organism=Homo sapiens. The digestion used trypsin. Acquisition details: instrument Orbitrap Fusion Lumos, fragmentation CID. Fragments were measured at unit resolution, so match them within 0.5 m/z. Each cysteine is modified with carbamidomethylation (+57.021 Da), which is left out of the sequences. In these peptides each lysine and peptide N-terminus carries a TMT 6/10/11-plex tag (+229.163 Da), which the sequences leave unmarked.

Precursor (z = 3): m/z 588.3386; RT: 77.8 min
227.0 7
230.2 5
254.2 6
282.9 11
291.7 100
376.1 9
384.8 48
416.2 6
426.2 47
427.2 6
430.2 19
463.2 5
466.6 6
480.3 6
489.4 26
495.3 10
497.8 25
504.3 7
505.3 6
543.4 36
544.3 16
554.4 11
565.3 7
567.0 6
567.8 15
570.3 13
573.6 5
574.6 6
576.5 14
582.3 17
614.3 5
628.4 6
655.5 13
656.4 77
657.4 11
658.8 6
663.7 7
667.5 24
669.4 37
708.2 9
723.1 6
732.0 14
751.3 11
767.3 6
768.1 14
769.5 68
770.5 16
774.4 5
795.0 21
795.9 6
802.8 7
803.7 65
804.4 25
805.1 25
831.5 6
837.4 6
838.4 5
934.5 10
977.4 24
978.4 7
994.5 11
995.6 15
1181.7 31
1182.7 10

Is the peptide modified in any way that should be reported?
No reportable modification.

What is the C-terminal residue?
R = arginine.

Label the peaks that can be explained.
[(426.2, "y4"), (582.3, "y5"), (291.7, "y5²⁺"), (384.8, "y7²⁺"), (994.5, "y9"), (497.8, "y9²⁺"), (554.4, "y10²⁺"), (667.5, "y12²⁺"), (732.0, "y13²⁺"), (430.2, "b2"), (543.4, "b3"), (656.4, "b4"), (769.5, "b5"), (995.6, "b7"), (1181.7, "b9"), (669.4, "b10²⁺"), (795.0, "b13²⁺"), (254.2, "y2-H2O"), (565.3, "y5-NH3"), (977.4, "y9-NH3"), (723.1, "y13-H2O²⁺"), (628.4, "a4"), (751.3, "y7-NH3 or b5-H2O"), (427.2, "y4 isotope"), (544.3, "b3 isotope"), (657.4, "b4 isotope"), (770.5, "b5 isotope"), (978.4, "y9-NH3 isotope"), (1182.7, "b9 isotope")]

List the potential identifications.
AELLLPEADRPGPR (prob. 0.99)

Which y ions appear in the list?
y4, y5, y7, y9, y10, y12 and y13.